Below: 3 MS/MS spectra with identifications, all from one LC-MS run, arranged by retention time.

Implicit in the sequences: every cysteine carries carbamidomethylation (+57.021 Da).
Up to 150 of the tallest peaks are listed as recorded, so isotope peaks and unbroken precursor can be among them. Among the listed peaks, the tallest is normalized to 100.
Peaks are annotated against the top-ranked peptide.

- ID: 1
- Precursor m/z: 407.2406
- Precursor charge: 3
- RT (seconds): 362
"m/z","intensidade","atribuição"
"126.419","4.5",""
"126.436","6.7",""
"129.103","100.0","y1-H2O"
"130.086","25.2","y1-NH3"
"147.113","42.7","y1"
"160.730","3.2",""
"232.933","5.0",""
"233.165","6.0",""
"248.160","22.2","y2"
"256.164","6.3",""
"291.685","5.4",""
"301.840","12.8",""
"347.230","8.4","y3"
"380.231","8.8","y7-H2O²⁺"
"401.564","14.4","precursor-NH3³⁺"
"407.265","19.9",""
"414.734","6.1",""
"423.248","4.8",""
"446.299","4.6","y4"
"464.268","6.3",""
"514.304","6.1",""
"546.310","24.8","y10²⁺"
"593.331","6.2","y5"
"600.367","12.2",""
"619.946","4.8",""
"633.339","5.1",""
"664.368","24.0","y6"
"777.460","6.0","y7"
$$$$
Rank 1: KGEKIAM[Oxidation]VVTK
Reliability: very high, 99%
Calculated monoisotopic mass: 1218.7006 Da
Precursor error: -0.5 ppm
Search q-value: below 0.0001
Precursor neutral mass: 1218.700 Da
Residues whose order the peaks leave open: G2-K4

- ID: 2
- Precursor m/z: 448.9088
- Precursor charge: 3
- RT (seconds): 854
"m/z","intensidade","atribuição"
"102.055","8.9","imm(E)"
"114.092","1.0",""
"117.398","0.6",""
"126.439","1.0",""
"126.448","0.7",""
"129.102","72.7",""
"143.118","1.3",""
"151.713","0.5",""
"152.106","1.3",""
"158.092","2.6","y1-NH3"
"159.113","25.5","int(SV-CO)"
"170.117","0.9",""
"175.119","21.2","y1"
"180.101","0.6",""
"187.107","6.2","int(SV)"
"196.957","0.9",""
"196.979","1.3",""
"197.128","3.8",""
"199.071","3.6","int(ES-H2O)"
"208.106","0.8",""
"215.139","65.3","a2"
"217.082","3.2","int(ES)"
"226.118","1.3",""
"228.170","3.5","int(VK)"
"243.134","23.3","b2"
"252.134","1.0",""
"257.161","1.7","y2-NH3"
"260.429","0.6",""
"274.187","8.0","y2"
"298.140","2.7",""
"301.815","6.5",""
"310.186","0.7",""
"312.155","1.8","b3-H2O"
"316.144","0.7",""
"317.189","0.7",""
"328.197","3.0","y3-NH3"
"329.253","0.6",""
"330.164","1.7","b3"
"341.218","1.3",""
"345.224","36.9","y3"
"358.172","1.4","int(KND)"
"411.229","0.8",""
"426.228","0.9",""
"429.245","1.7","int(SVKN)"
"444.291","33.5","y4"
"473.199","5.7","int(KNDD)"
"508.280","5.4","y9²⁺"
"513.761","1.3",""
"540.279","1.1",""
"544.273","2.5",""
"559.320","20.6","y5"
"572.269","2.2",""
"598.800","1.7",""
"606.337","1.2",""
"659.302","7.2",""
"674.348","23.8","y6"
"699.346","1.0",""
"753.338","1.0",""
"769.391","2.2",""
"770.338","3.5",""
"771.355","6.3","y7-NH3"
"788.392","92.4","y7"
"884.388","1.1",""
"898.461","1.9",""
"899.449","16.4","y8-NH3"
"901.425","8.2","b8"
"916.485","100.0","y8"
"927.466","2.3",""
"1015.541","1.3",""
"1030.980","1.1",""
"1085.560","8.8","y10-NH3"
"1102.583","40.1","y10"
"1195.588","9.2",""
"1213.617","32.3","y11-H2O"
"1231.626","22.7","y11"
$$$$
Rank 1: LESVKNDDVAVR
Reliability: very high, 99%
Calculated monoisotopic mass: 1343.7045 Da
Precursor error: +0.1 ppm
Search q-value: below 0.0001
Precursor neutral mass: 1343.705 Da
Residues whose order the peaks leave open: none

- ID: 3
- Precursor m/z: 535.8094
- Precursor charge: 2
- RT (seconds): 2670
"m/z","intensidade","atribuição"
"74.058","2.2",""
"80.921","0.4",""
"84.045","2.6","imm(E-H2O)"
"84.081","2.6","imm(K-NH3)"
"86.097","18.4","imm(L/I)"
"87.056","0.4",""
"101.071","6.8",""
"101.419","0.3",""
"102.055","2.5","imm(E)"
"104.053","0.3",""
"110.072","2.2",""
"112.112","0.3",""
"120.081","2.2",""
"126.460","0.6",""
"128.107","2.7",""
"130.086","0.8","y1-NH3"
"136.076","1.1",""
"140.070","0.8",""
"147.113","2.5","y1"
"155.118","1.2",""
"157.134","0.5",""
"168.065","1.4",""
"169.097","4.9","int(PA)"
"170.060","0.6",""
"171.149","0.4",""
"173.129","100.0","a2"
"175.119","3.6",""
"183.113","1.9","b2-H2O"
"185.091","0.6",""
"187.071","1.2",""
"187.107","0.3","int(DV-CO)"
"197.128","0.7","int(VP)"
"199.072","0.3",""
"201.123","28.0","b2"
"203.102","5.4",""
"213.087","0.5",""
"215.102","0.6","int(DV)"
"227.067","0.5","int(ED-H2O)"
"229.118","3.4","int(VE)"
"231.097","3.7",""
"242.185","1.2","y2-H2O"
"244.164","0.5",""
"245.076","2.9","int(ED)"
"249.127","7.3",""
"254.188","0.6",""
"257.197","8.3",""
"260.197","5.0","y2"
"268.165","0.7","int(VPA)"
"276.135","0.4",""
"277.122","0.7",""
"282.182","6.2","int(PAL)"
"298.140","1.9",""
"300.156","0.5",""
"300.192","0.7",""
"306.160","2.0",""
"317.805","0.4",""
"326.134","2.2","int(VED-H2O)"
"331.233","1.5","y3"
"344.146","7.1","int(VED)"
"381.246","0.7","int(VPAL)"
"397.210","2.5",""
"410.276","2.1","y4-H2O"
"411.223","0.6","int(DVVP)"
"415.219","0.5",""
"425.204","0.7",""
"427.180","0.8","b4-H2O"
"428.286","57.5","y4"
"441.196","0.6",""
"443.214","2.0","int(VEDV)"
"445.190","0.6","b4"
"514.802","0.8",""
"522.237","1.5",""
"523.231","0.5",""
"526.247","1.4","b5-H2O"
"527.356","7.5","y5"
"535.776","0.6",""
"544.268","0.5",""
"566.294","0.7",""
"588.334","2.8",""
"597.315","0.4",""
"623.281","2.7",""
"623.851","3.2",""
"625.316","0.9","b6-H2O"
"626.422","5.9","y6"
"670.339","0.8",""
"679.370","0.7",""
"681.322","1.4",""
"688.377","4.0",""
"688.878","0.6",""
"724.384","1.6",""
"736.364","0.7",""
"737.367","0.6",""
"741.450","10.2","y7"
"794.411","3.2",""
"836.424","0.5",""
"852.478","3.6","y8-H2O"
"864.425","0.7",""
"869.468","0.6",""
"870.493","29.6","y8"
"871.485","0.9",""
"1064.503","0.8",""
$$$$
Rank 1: TVEDVVPALK
Reliability: very high, 99%
Calculated monoisotopic mass: 1069.6019 Da
Precursor error: +2.2 ppm
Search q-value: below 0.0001
Precursor neutral mass: 1069.604 Da
Residues whose order the peaks leave open: T1-V2

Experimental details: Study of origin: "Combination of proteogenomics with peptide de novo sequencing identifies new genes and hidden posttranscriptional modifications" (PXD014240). The biological source of the sample is Sordaria macrospora. The sample: strain: R19027 (wild type); genotype: wild type; genome: PRJNA391581; material: mycelium; time: 7 days; medium: BMM liquid medium; method: trypsin digestion, pH 8. Digestion enzyme: trypsin.